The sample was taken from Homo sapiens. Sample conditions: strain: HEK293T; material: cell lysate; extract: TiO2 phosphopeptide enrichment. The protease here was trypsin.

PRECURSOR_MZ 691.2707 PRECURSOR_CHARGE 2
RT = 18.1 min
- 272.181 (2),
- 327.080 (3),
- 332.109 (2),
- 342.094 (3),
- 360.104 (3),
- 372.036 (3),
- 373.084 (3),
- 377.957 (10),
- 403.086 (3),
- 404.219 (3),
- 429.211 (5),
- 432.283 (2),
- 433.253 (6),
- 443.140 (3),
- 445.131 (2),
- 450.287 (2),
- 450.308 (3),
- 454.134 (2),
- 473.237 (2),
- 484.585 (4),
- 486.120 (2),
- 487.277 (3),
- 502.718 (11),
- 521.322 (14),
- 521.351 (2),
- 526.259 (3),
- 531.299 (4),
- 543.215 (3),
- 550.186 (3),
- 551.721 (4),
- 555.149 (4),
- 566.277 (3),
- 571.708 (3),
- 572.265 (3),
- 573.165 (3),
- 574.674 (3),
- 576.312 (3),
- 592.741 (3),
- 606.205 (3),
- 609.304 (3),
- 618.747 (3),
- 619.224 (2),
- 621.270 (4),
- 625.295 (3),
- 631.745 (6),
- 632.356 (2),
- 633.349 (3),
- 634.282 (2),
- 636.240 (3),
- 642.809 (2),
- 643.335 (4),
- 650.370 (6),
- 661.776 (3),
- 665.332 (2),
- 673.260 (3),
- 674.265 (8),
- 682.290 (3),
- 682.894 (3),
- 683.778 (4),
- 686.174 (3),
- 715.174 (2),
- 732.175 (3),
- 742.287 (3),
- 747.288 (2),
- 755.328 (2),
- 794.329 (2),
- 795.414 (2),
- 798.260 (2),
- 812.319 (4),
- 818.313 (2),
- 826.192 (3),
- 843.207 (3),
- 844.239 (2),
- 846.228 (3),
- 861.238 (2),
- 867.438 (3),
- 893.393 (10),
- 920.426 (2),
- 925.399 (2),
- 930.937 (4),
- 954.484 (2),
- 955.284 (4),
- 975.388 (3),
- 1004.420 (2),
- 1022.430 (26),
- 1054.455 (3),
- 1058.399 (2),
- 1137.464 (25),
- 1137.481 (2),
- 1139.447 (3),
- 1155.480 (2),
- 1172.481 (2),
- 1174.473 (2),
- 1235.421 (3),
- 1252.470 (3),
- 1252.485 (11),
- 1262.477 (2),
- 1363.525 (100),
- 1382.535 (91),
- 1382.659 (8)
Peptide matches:
  EDDEY(ph)EAFRK	99%
PTMs: phosphorylation on Y5 | Monoisotopic mass: 1380.5235 Da | Error: +2.4 ppm | Explained intensity: 23% | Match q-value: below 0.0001 | From protein: SURP and G-patch domain-containing protein 1 (SUGP1, Q8IWZ8) | Residues: 615-624 | Taxon: Homo sapiens | Precursor neutral mass: 1380.527 Da
Annotation:
- y3+, 450.287
- y4+, 521.322
- y5+, 650.370
- y6+, 893.393
- y7+, 1022.430
- y8+, 1137.464
- y9+, 1252.485
- b3+, 360.104
- b5+, 732.175
- b9+, 1235.421
- y3-NH3+, 433.253
- y5-H2O+, 632.356
- y7-H2O+, 1004.420
- y7-H2O++, 502.718
- b3-H2O+, 342.094
- b6-H2O+, 843.207
- a3+, 332.109